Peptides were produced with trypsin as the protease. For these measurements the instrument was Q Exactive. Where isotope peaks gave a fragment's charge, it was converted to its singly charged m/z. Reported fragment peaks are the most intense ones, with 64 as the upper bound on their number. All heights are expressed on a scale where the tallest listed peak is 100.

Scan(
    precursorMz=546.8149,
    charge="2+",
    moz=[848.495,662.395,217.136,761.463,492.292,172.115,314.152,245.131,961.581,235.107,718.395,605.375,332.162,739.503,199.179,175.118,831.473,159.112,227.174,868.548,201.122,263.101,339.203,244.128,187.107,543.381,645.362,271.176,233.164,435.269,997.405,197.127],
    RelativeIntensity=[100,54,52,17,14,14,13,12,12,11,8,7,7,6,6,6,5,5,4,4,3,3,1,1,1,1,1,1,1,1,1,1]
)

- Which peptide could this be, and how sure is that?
  #1 MLSVGLGFLR (0.99)

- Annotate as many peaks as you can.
  848.495: y_8 | 662.395: y_6 | 217.136: a_2 | 761.463: y_7 | 492.292: y_4 | 314.152: b_3-H2O | 245.131: b_2 | 961.581: y_9 | 605.375: y_5 | 332.162: b_3 | 175.118: y_1 | 831.473: y_8-NH3 | 159.112: int. SV-CO | 201.122: int. LS | 244.128: int. SVG | 187.107: int. SV | 271.176: y_2-NH3 | 435.269: y_3

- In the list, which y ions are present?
  y1, y3, y4, y5, y6, y7, y8 and y9.

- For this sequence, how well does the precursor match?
  The theoretical m/z is 546.8153, which gives an error of -0.8 ppm.